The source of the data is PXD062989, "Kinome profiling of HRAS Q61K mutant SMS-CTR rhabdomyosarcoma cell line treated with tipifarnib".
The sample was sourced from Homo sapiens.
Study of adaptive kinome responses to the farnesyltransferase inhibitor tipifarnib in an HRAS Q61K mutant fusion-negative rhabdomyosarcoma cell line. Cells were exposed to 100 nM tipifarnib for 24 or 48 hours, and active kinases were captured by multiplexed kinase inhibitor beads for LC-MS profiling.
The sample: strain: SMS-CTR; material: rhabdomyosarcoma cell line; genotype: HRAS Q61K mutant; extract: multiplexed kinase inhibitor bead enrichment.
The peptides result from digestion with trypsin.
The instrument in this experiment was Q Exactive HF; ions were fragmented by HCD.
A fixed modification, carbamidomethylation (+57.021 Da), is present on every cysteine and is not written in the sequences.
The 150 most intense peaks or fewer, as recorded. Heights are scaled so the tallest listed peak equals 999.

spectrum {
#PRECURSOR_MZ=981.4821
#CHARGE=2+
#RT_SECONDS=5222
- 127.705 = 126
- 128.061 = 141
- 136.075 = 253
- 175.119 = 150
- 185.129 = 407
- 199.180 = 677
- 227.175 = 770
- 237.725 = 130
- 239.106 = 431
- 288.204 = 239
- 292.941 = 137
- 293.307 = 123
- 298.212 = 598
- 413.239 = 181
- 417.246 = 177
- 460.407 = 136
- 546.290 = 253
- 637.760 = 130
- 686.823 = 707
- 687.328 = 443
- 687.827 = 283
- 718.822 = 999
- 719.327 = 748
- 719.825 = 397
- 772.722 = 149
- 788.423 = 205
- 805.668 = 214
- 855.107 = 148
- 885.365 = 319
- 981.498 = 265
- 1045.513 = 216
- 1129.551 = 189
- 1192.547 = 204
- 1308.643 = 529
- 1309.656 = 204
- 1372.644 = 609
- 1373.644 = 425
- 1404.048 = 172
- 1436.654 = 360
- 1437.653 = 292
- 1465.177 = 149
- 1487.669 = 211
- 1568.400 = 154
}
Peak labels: 175.119 -> y1, 288.204 -> y2, 417.246 -> y3, 546.290 -> y4, 788.423 -> y6, 1045.513 -> y8, 1192.547 -> y9, 1436.654 -> y11, 718.822 -> y11²⁺, 227.175 -> b2, 298.212 -> b3, 1372.644 -> y11-CH4SO, 686.823 -> y11-CH4SO²⁺, 1487.669 -> y12-CH4SO, 199.180 -> a2, 185.129 -> LA internal, 413.239 -> LALD internal, 687.328 -> y11-CH4SO²⁺+i, 687.827 -> y11-CH4SO²⁺+2i, 719.327 -> y11²⁺+i, 719.825 -> y11²⁺+2i, 1373.644 -> y11-CH4SO+i, 1437.653 -> y11+i
ID: LLALDPM(+15.99)M(+15.99)EQEIEEIR, 99%
Theoretical neutral mass: 1960.9486 Da | Share of listed intensity explained: 70% | Cleavages seen: 10 of 15 | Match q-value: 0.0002 | Organism: Homo sapiens